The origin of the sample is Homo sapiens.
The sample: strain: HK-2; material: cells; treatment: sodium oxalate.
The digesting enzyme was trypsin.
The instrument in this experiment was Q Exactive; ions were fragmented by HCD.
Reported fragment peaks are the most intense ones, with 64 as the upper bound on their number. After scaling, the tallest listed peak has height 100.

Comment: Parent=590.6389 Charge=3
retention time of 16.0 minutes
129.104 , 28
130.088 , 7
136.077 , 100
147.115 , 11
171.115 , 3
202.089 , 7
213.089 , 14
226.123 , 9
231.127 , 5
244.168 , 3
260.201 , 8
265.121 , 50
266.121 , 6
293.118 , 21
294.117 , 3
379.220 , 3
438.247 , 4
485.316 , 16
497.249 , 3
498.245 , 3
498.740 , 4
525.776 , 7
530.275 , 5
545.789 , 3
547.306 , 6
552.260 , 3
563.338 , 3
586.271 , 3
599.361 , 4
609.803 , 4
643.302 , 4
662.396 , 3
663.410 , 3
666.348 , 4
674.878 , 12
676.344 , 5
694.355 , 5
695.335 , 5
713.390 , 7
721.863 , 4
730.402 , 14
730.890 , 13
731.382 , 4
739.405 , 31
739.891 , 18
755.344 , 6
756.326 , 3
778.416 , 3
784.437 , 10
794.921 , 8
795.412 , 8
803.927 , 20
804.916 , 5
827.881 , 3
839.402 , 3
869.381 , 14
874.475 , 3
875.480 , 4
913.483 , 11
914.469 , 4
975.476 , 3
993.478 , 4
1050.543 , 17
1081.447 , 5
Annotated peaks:
mz,ion
129.10,y1-H2O
130.09,y1-NH3
136.08,Imm-Y
147.12,y1
171.12,internal-GL
226.12,internal-PQ
260.20,y2
265.12,a2
293.12,b2
485.32,y4
525.78,y9++
586.27,b10++
599.36,y5
643.30,b11++
674.88,y12++
713.39,y6
730.40,y13-H2O++
730.89,y13-NH3++
739.41,y13++
784.44,y7
794.92,y14-H2O++
795.41,y14-NH3++
803.93,y14++
839.40,b7-H2O
913.48,y8
1050.54,y9
Possible identities:
1. YEEGLKHEANNPQLK | 99%
PTMs: none
Theoretical neutral mass: 1768.8744 Da
Mass error: +11.5 ppm
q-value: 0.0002
Protein: Stress-induced-phosphoprotein 1 (STIP1, P31948)
Position in protein: 95-109
Precursor neutral mass: 1768.895 Da
Residues whose order the peaks leave open: G4-K6, P12-Q13